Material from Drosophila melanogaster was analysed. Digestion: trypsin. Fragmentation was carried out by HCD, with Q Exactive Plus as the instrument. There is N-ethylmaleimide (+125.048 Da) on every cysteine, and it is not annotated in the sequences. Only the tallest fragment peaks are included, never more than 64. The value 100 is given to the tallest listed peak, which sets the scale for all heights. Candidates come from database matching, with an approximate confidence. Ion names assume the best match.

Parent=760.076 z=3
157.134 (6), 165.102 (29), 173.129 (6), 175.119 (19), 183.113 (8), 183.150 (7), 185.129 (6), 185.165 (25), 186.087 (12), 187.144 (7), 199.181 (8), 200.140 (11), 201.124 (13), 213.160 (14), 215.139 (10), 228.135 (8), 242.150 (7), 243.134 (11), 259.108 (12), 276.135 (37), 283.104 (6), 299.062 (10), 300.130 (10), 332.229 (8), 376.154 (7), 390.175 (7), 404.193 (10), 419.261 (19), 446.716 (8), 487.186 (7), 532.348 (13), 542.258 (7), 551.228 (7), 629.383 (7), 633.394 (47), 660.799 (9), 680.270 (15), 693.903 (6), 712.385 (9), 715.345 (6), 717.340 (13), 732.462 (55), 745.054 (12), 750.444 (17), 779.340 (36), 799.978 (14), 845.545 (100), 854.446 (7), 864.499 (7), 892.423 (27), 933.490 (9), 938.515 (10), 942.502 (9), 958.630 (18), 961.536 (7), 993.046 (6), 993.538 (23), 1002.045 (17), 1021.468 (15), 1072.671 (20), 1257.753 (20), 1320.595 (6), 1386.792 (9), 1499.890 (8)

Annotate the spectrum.
332.229: y3 +GKK; 419.261: y4 +S; 532.348: y5 +I; 633.394: y6 +T; 732.462: y7 +V; 845.545: y8 +L; 958.630: y9 +I; 1072.671: y10 +N; 1257.753: y12 +GQ; 629.383: y12^2; 1386.792: y13 +E; 693.903: y13^2; 1499.890: y14 +L; 750.444: y14^2; 799.978: y15^2 +V; 864.499: y16^2 +E; 1002.045: y18^2 +QM[Oxidation]; 276.135: b2 +FQ; 404.193: b3 +Q; 551.228: b4 +M[Oxidation]; 680.270: b5 +E; 779.340: b6 +V; 892.423: b7 +L; 1021.468: b8 +E; 1320.595: b11 +GQN; 993.046: y18-H2O^2; 993.538: y18-NH3^2; 259.108: b2-NH3; 715.345: b6-CH4SO; 173.129: int(VT-CO); 183.113: int(VT-H2O); 185.165: int(VL-CO); 186.087: int(GQ); 187.144: int(TI-CO); 200.140: int(NI-CO); 201.124: int(VT); 213.160: int(VL); 215.139: int(TI); 228.135: int(NI); 243.134: int(LE); 300.130: int(GQN); 376.154: int(M[Oxidation]EV)

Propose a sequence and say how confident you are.
1) FQQM[Oxidation]EVLEGQNILVTISGKK [0.99]

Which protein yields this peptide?
non-specific serine/threonine protein kinase (msn, Q9W002), residues 1229 to 1248 (shared; other genes: 1).

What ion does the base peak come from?
m/z 845.545 is due to y8, that is, the last 8 residues (LVTISGKK), charge 1+.

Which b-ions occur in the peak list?
b2, b3, b4, b5, b6, b7, b8 and b11.

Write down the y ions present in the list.
y3, y4, y5, y6, y7, y8, y9, y10, y12, y13, y14, y15, y16 and y18.